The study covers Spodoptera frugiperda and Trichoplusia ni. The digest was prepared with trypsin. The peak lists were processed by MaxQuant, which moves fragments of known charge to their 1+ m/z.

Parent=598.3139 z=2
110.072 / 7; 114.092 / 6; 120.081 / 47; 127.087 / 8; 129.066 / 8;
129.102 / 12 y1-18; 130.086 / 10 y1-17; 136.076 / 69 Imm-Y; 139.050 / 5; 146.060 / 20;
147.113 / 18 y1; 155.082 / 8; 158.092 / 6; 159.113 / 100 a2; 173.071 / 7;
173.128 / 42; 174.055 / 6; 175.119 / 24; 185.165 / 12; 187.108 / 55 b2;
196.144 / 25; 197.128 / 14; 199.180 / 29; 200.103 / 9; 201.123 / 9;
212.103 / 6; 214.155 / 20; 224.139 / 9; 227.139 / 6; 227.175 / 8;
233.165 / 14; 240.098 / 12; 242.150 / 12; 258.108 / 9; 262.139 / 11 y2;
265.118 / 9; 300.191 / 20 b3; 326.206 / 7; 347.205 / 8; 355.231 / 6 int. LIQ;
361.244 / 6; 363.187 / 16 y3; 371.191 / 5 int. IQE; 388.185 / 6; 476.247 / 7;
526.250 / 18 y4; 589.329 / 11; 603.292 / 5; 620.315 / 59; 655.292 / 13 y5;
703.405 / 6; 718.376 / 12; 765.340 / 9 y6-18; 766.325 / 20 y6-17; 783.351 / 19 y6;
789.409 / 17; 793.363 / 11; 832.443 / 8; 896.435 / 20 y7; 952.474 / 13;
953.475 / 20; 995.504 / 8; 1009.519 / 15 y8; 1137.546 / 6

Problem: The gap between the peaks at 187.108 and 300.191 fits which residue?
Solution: Difference 113.083, in line with leucine or isoleucine (L/I) (residue mass 113.084).

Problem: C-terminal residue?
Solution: K, that is, lysine.

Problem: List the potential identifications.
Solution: SVLIQEYTDK
Estimated confidence: very high, 99%

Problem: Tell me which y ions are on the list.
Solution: y1, y2, y3, y4, y5, y6, y7 and y8.

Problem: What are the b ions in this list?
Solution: b2 and b3.